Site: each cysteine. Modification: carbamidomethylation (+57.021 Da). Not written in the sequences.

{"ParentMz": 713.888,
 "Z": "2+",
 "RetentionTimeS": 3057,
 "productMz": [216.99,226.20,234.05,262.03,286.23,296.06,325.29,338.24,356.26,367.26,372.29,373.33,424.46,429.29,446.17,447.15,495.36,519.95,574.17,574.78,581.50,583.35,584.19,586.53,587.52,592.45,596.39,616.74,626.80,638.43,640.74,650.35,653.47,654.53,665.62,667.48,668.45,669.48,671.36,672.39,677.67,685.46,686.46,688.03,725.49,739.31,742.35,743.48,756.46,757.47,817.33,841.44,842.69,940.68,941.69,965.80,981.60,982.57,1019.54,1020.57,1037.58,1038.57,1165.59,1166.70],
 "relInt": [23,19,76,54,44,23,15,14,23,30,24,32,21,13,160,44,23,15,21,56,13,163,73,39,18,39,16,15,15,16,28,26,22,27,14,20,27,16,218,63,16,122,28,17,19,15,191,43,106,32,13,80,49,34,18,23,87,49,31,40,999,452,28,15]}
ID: NFKPVVAPKPSNE (firm)
PTMs: none
Backbone bonds with an ion: 5 of 12
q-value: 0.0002
Organism: Schizosaccharomyces pombe
Residues whose order the peaks leave open: N1-K3, P4-V5, P8-K9, P10-E13
Interpreted peaks: a2 (234.05); b3-H2O (372.29); b3-NH3 (373.33); y4 (446.17); y4 isotope (447.15); y11 2+ or b11 2+ (583.35); y6-H2O (653.47); b6-NH3 (668.45); y6 (671.36); y6 isotope (672.39); b6 (685.46); b6 isotope (686.46); y7 (742.35); y7 isotope (743.48); b7 (756.46); b7 isotope (757.47); y8 (841.44); b9 (981.60); b9 isotope (982.57); y10-H2O (1019.54); y10-NH3 (1020.57); y10 (1037.58); y10 isotope (1038.57)

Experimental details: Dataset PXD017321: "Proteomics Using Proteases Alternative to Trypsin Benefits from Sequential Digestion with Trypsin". Taxonomy: Schizosaccharomyces pombe OY26. Experimental condition: strain: oy26; material: whole cell lysate; extract: in-gel digest with GluC. Proteolysis was carried out with Glu-C. Instrument used: LTQ Orbitrap Elite. Fragmentation used: CID. The fragment scans are low resolution (about ±0.5 m/z).